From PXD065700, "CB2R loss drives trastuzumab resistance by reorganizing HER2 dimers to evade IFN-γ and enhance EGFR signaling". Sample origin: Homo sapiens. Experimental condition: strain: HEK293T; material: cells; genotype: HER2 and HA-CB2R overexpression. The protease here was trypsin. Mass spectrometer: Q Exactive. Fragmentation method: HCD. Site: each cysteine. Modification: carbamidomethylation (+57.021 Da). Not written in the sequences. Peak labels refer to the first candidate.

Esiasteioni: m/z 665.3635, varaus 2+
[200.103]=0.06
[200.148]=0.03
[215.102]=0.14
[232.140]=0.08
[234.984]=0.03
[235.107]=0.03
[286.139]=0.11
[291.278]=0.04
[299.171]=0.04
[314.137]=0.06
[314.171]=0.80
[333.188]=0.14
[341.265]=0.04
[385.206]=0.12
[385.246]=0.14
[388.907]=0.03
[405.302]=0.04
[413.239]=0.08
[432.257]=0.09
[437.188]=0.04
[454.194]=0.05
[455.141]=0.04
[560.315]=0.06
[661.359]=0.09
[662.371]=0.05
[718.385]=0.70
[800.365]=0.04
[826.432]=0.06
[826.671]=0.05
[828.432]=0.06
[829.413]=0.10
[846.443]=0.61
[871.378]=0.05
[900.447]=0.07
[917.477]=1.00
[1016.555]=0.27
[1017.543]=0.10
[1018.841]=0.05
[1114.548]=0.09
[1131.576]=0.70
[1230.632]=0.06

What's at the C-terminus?
Arginine (R).

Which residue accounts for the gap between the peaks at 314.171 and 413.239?
With a residue mass of 99.068, valine (V) matches the gap of 99.068.

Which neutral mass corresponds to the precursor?
Using (m/z − 1.00728) × 2, the mass is 1328.712 Da.

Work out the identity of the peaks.
232.14	y2 +GR
333.19	y3 +T
432.26	y4 +V
560.32	y5 +Q
661.36	y6 +T
718.39	y7 +G
846.44	y8 +Q
917.48	y9 +A
1016.56	y10 +V
1131.58	y11 +D
314.17	b3 +VVD
413.24	b4 +V
828.43	y8-H2O
829.41	y8-NH3
900.45	y9-NH3
1114.55	y11-NH3
385.25	a4
200.10	int AQ
215.10	int VD
286.14	int DVA
299.17	int VAQ
385.21	int VDVA

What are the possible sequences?
VVDVAQGTQVTGR (99%)